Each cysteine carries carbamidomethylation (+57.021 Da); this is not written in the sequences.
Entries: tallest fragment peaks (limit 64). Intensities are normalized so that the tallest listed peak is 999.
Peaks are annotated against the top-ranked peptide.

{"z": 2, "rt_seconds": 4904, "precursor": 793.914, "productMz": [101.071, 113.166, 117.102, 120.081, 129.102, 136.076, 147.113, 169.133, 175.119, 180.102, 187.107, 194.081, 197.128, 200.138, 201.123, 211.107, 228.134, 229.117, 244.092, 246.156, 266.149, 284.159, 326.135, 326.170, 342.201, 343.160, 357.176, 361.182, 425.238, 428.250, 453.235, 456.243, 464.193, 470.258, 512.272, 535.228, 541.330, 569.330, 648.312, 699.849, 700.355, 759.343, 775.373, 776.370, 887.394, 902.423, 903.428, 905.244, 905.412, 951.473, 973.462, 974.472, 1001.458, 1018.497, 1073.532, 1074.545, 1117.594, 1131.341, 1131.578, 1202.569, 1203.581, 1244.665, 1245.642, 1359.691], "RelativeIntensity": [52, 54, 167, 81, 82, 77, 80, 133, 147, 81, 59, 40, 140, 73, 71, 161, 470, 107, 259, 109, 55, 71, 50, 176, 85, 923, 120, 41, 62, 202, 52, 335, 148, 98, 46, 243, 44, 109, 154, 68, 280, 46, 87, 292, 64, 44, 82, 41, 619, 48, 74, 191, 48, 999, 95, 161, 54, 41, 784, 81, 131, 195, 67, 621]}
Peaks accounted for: {"imm Q": 101.071, "y1": 175.119, "a2": 200.138, "DI-CO internal": 201.123, "b2-NH3": 211.107, "b2": 228.134, "DI internal": 229.117, "QD internal": 244.092, "b3-NH3": 326.135, "DII internal": 342.201, "b3": 343.160, "QDI internal": 357.176, "a4": 428.250, "b4": 456.243, "y3": 464.193, "QDII internal": 470.258, "y4": 535.228, "a5": 541.330, "b5": 569.330, "y5": 648.312, "y6-NH3": 759.343, "y6": 776.370, "y7-H2O": 887.394, "y7": 905.412, "y8": 1018.497, "y9": 1131.578, "y10": 1244.665, "y11": 1359.691}
First choice: VQDIIIEQLACER
Chance of being right: 99%
Modifications: only the fixed ones | Observed mass: 1585.813 Da

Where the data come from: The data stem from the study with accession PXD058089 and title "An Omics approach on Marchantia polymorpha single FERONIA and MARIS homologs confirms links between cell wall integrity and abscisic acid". Organism: Marchantia polymorpha. Conditions of this sample: run type: fraction series; material: thallus with rhizoids; pooled conditions: Tak-1, Tak-2, Mpfer-1, Mpmri-1; extract: strong cation exchange fractionation; fraction: SCX fraction 5. Peptides were produced with trypsin as the protease. Instrument used: Q Exactive Plus. Fragmentation used: HCD.